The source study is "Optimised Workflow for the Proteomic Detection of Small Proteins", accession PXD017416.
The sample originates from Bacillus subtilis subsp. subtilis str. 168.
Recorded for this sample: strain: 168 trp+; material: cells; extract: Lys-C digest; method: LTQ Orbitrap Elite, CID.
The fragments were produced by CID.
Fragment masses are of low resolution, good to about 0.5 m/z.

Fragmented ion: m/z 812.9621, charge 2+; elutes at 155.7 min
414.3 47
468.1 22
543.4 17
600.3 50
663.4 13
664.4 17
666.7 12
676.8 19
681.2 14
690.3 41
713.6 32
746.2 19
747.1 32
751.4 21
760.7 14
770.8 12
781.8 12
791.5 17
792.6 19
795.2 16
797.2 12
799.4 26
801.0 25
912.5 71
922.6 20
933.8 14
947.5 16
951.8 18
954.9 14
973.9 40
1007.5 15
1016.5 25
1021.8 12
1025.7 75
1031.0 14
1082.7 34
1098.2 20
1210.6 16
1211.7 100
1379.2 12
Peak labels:
414.3	y(4)
543.4	y(5)
600.3	y(6)
713.6	y(7)
799.4	b(7)
912.5	b(8)
1025.7	b(9)
1082.7	b(10)
1211.7	b(11)
First choice: [Carbamidomethyl]-IVSVTLELLGEPALN, very weak